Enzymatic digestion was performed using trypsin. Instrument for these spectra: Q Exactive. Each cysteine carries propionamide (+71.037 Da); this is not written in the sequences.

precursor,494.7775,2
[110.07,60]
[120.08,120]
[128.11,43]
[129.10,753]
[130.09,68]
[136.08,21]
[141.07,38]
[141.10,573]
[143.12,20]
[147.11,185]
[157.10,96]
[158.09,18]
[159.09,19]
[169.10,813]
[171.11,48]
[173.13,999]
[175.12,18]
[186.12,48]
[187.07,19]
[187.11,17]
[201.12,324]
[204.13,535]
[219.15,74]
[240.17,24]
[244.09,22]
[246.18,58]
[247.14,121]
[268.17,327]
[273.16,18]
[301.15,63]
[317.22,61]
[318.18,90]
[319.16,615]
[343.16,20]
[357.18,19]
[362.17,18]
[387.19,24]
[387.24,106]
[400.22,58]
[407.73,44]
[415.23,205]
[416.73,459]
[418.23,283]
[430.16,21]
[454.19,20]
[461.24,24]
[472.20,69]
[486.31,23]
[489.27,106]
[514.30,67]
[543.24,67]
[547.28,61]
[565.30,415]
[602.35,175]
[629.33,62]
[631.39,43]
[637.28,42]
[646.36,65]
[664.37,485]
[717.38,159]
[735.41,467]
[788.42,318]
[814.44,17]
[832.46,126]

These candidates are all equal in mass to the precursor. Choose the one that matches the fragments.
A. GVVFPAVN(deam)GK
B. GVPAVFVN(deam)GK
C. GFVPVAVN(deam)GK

B fits best.

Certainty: 99%
Fragment ions: 147.11 (y1+), 204.13 (y2+), 319.16 (y3+), 418.23 (y4+), 565.30 (y5+), 664.37 (y6+), 735.41 (y7+), 832.46 (y8+), 416.73 (y8++), 157.10 (b2+), 130.09 (y1-NH3+), 186.12 (y2-H2O+), 187.11 (y2-NH3+), 301.15 (y3-H2O+), 400.22 (y4-H2O+), 129.10 (a2+), 141.10 (internal PA-CO), 143.12 (internal AV-CO), 169.10 (internal PA), 171.11 (internal AV), 219.15 (internal VF-CO), 247.14 (internal VF), 268.17 (internal VPA), 318.18 (internal AVF), 362.17 (internal FVN(deam)), 415.23 (internal PAVF), 461.24 (internal VFVN(deam)), 514.30 (internal PAVFV), 629.33 (internal PAVFVN(deam)), 120.08 (immonium F)